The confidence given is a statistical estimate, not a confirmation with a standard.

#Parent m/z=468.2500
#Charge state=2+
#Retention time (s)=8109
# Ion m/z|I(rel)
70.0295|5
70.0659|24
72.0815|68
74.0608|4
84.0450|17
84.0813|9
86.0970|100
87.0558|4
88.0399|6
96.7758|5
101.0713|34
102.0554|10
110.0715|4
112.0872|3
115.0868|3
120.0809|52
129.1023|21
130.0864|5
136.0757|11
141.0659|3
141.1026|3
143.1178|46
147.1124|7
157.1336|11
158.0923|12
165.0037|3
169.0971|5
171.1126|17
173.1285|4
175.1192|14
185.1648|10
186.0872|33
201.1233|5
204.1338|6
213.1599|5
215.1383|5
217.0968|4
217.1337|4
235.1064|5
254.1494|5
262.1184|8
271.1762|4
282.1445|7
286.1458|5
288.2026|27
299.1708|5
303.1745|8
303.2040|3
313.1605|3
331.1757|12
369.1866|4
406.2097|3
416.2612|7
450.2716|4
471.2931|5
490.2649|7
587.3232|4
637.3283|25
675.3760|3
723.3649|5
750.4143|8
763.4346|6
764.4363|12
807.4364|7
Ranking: {"(+57.02)-AGIFSDLR": 0.85}
PTMs: carbamidomethylation on the N-terminus
Formula: C41H66N12O13
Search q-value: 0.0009
Order not shown by the fragments: S5-D6
Labelled peaks: {"86.0970": "imm L/I", "88.0399": "imm D", "101.0713": "a1+", "112.0872": "imm R-NH3", "120.0809": "imm F", "143.1178": "internal GI-CO", "158.0923": "a2+", "171.1126": "internal GI", "175.1192": "y1+", "186.0872": "b2+", "217.0968": "internal FS-H2O", "235.1064": "internal FS", "271.1762": "a3+", "288.2026": "y2+", "299.1708": "b3+", "490.2649": "y4+", "637.3283": "y5+", "750.4143": "y6+", "807.4364": "y7+"}

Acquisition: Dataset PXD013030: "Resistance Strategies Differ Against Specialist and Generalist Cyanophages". Conditions of this sample: organism: Synechococcus; treatment: cyanophage infection. Proteins were digested with trypsin. The fragmentation method was HCD, and the measurements were made on Q Exactive.